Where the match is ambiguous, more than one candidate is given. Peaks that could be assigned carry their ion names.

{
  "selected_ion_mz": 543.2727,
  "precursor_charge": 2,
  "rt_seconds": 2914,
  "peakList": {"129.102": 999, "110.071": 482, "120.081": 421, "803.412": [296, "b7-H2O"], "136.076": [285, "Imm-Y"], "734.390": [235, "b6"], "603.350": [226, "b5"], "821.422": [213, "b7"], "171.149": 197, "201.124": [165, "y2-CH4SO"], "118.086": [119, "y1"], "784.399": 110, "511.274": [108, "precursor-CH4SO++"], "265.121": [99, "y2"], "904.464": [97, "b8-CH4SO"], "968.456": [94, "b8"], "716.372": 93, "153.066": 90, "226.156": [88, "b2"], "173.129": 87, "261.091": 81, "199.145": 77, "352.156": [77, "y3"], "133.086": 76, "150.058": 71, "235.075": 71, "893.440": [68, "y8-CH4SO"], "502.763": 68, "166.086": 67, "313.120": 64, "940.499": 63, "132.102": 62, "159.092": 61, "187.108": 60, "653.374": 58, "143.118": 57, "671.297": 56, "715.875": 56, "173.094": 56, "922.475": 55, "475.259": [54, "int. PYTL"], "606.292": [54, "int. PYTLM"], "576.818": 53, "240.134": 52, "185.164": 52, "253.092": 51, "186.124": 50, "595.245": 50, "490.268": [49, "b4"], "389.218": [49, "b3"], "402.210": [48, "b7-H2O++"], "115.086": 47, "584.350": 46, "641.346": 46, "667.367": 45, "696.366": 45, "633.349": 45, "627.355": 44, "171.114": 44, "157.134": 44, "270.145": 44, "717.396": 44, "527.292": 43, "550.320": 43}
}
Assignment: KPYTLMSM[+15.9949]V, 99%
Formula: C48H80N10O14S2
Precursor error: +1.1 ppm
Intensity explained: 35%
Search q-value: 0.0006
Protein match: Proteasome subunit beta type-3 (PSMB3, P49720)
Position in protein: 83-91

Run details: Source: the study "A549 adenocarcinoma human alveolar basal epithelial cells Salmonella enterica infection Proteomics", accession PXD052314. Species in the dataset: Escherichia coli and Homo sapiens. Experimental condition: strain: A549; material: cells. The analysis was done without digesting the sample with a protease. MS2 spectra: HCD, acquired on Orbitrap Exploris 480.